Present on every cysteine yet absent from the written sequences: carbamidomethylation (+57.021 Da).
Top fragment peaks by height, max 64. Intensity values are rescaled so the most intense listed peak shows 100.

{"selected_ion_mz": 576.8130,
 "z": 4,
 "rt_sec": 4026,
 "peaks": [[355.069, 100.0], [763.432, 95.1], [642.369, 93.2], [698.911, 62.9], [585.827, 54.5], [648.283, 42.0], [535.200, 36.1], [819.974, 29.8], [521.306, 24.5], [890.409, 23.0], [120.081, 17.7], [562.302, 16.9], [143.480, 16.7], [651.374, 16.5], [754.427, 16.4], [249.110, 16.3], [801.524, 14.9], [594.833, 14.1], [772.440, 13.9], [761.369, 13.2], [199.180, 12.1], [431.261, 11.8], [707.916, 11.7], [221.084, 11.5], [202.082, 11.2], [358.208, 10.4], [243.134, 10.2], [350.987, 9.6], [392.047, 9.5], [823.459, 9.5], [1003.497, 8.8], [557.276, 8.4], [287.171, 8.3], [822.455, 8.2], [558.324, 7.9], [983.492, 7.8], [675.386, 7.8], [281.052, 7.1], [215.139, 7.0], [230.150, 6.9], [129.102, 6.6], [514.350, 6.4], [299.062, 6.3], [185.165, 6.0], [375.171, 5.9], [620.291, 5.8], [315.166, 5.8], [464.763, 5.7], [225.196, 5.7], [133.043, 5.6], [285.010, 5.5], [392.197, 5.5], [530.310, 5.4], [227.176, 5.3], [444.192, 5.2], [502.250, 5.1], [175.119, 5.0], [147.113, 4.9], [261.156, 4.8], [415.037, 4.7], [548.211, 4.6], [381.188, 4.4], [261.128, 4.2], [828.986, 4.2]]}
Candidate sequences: {"M(ox)INCLLELLELRVDTVAGTK": "99%"}
Mods: oxidation on M1
Cleavages seen: 10 of 19
Taxon: Caenorhabditis elegans
Observed mass: 2303.223 Da
Marked peaks:
147.113 → y1
530.310 → y10++
594.833 → y11++
651.374 → y12++
707.916 → y13++
772.440 → y14++
828.986 → y15++
261.128 → b2
375.171 → b3
535.200 → b4
648.283 → b5
761.369 → b6
890.409 → b7
1003.497 → b8
129.102 → y1-H2O
230.150 → y2-H2O
287.171 → y3-H2O
358.208 → y4-H2O
558.324 → y6-H2O
464.763 → y9-H2O++
521.306 → y10-H2O++
585.827 → y11-H2O++
642.369 → y12-H2O++
698.911 → y13-H2O++
763.432 → y14-H2O++
819.974 → y15-H2O++
620.291 → a5
199.180 → internal LL-CO
215.139 → internal LE-CO
227.176 → internal LL
243.134 → internal LE
133.043 → C(cam) immonium
Looks chimeric with: SNILDSICFIMGINK/3 at m/z 575.63, with b2 202.082, y2 261.156, b3 315.166, y4 431.261, y5 562.302, y6 675.386, y7 822.455

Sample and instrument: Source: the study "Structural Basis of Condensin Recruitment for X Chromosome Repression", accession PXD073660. This sample is of Caenorhabditis elegans origin. Sample details: treatment: BS3 cross-linking; dose: 0.5 mM BS3; extract: in-gel trypsin digest of cross-linked bands. The digestion used trypsin. Instrument of acquisition: Orbitrap Ascend.